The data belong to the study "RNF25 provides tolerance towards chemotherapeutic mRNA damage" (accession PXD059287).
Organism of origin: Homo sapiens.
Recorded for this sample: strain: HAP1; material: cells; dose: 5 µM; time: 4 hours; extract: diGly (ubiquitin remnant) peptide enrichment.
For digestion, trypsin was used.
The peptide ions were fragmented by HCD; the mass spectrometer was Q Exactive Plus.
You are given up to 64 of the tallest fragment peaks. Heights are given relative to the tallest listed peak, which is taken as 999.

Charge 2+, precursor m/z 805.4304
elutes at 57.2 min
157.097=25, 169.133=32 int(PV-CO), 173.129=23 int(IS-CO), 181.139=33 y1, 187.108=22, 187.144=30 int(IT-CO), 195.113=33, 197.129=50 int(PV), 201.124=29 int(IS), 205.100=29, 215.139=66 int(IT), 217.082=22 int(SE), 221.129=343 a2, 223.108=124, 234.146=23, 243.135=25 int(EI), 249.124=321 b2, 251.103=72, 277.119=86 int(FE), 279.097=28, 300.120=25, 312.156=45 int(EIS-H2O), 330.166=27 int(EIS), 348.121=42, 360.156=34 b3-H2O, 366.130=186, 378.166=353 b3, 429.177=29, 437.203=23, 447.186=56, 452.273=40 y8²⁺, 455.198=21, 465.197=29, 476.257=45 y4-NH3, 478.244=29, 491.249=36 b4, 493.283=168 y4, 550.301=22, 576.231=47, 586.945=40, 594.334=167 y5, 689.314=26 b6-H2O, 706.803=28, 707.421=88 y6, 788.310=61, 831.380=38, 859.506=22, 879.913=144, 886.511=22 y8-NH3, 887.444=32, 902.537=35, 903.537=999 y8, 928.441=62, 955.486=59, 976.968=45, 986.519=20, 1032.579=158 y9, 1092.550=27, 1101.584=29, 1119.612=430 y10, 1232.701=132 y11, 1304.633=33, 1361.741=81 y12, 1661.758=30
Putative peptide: TFEISEPVITPSQR(+6.02) - 99%
Elemental formula: C65[13C]6H114N18O24 | Error: +0.5 ppm | Intensity explained: 71% | Backbone bonds with an ion: 9 of 13 | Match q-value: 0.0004 | Protein match: Non-structural maintenance of chromosomes element 4 homolog A (NSMCE4A, Q9NXX6) | Location: 366-379 | Precursor neutral mass: 1608.846 Da | Order not fixed by the main ion series: T1-F2, P7-V8, P11-Q13